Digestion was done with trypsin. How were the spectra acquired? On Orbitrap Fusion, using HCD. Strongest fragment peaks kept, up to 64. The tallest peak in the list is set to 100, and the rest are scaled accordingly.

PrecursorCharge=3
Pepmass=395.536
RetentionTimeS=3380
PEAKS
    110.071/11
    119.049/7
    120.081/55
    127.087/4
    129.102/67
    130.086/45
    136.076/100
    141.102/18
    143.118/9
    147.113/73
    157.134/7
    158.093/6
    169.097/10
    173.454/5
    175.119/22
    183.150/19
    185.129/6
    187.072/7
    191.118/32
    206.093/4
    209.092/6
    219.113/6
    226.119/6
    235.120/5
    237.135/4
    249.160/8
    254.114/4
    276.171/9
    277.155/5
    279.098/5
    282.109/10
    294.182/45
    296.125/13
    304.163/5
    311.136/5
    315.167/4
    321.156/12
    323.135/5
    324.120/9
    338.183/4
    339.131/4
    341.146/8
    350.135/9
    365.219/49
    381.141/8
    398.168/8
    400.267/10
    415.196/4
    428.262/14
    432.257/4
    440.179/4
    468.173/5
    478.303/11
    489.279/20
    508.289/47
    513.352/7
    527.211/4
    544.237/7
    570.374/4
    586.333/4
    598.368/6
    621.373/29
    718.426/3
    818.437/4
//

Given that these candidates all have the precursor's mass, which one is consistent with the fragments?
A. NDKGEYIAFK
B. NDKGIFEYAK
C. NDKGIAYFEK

NDKGEYIAFK, candidate A. Matched b and y ions by option: 6 for A, 3 for B and 2 for C.

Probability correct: 0.99
Fragment annotation:
- y1, 147.113
- y2, 294.182
- y3, 365.219
- y4, 478.303
- b4, 415.196
- b5, 544.237
- y1-H2O, 129.102
- y1-NH3, 130.086
- y2-H2O, 276.171
- y2-NH3, 277.155
- b3-NH3, 341.146
- b4-NH3, 398.168
- b5-NH3, 527.211
- int(IA-CO), 157.134
- int(IA), 185.129
- int(GE), 187.072
- int(AF-CO), 191.118
- int(AF), 219.113
- int(KGE), 315.167
- int(GEY), 350.135
- imm F, 120.081
- imm Y, 136.076
Another precursor seems to contribute: RISALGPGGLSR (3+, m/z 395.24): y1 175.119, b4 428.262, y4 432.257, y5 489.279, y6 586.333, b6 598.368